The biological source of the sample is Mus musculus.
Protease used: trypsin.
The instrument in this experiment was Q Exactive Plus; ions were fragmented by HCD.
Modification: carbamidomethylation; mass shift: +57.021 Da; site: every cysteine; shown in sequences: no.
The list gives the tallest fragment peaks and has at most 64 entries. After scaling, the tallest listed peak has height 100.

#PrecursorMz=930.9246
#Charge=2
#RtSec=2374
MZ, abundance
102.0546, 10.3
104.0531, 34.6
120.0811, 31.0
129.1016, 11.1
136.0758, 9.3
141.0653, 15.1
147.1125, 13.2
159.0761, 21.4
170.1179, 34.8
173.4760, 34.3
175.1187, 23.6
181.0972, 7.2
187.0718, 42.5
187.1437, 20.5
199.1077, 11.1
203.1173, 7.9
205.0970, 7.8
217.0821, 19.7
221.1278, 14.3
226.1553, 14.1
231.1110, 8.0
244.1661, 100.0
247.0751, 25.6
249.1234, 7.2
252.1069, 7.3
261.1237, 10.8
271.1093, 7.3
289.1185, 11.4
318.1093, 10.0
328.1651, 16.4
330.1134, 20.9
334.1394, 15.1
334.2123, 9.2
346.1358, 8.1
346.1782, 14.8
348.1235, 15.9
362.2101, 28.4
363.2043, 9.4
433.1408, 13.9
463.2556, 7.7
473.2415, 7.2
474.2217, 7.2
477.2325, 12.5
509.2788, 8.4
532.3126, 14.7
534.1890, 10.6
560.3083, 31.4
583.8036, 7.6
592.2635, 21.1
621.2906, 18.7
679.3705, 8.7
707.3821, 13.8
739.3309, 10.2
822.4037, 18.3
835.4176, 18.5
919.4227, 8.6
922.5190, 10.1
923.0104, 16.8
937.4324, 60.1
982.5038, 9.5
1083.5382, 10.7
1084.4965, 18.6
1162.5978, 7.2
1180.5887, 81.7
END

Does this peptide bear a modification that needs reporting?
Yes, this peptide has hydroxyisobutyrylation on K10.

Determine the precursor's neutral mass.
1859.835 Da; that is (m/z − 1.00728) times 2.

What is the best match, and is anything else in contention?
GEMDTFPTFK(hib)FDDPK [90%]

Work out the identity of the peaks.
{"244.17": "y2", "1180.59": "y9", "187.07": "b2", "104.05": "Imm-M", "560.31": "int. PTFK(hib)", "120.08": "Imm-F", "159.08": "a2", "592.26": "int. K(hib)FDD", "330.11": "int. MDT-H2O", "621.29": "y5", "835.42": "y6", "822.40": "int. PTFK(hib)FD", "328.17": "int. TFP-H2O", "348.12": "int. MDT", "346.18": "int. TFP", "226.16": "y2-H2O", "433.14": "b4", "707.38": "int. PTFK(hib)F", "147.11": "y1", "477.23": "int. K(hib)FD", "129.10": "y1-H2O", "1083.54": "y8", "534.19": "b5", "102.05": "Imm-E", "318.11": "b3", "982.50": "y7", "509.28": "int. FK(hib)F", "463.26": "int. TFK(hib)", "1162.60": "y9-H2O", "474.22": "y4"}